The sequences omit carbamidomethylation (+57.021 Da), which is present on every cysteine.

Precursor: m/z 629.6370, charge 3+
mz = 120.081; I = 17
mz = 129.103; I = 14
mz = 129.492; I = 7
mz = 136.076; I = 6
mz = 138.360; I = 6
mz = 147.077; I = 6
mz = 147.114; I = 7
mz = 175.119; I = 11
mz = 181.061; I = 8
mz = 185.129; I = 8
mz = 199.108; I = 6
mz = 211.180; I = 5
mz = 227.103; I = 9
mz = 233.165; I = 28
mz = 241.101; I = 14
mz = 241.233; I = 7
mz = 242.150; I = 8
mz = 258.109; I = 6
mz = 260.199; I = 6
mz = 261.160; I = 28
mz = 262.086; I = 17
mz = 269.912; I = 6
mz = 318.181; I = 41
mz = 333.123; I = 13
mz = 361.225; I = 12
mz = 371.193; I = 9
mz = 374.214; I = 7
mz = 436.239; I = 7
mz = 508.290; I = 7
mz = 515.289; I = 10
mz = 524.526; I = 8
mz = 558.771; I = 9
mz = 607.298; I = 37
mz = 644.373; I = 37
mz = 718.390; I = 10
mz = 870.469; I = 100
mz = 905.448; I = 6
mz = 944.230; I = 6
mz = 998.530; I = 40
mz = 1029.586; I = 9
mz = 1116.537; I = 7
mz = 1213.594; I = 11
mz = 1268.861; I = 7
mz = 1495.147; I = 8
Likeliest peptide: NM[Oxidation]AILDPPDADHLYSAK
Confidence: good
Elemental formula: C82H127N21O28S | Calculated monoisotopic mass: 1885.8880 Da | Error: +0.6 ppm | Matched intensity: 21% | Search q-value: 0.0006 | Source protein: Cell division cycle and apoptosis regulator protein 1 (CCAR1, Q8IX12) | Residues: 432-448 | Observed mass: 1885.889 Da | Order taken from the database: N1-M2, I4-D6, P8-D11, H12-A16
Annotation: 129.103 y1-18, 136.076 Y immonium, 147.114 y1, 262.086 b2, 333.123 b3, 558.771 y10(2+), 607.298 y11(2+), 718.390 y6, 1116.537 y10, 1213.594 y11

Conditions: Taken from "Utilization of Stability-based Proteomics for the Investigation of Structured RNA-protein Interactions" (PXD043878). The analysed material came from Homo sapiens. Enzymatic digestion was performed using trypsin. Mass spectrometer: Orbitrap Exploris 480. Fragmentation method: HCD.